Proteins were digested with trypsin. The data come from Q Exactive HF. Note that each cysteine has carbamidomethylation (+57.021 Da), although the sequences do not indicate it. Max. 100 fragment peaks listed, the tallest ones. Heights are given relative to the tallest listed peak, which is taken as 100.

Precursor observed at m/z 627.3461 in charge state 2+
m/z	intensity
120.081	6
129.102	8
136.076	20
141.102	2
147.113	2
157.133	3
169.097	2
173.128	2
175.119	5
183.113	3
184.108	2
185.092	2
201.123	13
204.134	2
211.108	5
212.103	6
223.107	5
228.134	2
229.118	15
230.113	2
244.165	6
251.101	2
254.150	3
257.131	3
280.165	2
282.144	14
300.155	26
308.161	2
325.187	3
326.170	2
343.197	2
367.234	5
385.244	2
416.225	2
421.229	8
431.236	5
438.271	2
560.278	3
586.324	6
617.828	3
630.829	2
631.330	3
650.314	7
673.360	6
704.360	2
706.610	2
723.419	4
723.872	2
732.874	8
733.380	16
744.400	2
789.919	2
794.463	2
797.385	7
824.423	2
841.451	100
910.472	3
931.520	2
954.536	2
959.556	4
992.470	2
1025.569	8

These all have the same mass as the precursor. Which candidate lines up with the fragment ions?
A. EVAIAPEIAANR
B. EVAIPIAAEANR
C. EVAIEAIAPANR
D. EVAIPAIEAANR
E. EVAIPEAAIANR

D, sequence EVAIPAIEAANR. For the b and y ions, the match counts are 9 for A, 9 for B, 7 for C, 11 for D and 8 for E.

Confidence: firm
Explained peaks: 141.102: internal-PA-CO | 169.097: internal-PA | 175.119: y1 | 201.123: a2 | 211.108: b2-H2O | 229.118: b2 | 282.144: b3-H2O | 300.155: b3 | 421.229: y8(2+) | 431.236: y4 | 560.278: y5 | 673.360: y6 | 744.400: y7 | 824.423: y8-NH3 | 841.451: y8 | 954.536: y9 | 1025.569: y10